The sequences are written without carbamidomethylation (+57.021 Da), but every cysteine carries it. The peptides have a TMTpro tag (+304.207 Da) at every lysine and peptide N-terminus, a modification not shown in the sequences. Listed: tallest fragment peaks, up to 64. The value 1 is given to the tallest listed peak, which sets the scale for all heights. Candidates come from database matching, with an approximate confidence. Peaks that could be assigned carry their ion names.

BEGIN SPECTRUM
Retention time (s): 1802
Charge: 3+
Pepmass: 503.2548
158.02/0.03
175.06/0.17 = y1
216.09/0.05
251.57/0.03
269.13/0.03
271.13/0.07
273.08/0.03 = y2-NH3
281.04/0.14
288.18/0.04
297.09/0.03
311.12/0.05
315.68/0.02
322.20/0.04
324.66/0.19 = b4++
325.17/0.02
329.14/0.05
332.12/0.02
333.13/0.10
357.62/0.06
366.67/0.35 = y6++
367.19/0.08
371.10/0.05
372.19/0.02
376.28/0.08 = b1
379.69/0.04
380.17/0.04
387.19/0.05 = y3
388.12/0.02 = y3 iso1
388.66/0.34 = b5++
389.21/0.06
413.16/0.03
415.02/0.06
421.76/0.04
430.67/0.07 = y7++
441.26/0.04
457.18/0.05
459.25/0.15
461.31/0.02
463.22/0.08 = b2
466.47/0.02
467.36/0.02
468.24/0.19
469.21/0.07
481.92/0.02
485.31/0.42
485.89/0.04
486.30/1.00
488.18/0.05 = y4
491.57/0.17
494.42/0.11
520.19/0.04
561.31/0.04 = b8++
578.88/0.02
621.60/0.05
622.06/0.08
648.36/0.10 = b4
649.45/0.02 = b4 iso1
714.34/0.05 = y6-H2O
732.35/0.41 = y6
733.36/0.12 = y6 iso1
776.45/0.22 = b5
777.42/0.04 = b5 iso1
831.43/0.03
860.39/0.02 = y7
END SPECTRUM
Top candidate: ASGQQPM[Oxidation]TPDR
Chance of being right: 99%
Formula: C55[13C]7H103N17[15N]2O22S; Calculated mass: 1506.7421 Da; Precursor mass error: +0.3 ppm; Intensity explained: 39%; Backbone bonds with an ion: 7 of 10; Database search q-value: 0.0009; Source protein: Putative serine protease (KY5_1493, A0A291Q463); Protein positions: 461-471; Organism: Streptomyces formicae; Measured neutral mass: 1506.743 Da; Residues whose order the peaks leave open: G3-Q4, P6-M7, P9-D10

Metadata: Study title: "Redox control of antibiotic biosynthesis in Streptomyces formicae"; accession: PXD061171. The sample originates from Streptomyces formicae. Sample details: material: whole-cell biomass; medium: SFM agar; time: 5 days growth. Digestion was done with trypsin. Fragment spectra were generated by CID and measured on Orbitrap Eclipse. MS2 resolution: low (0.5 m/z tolerance).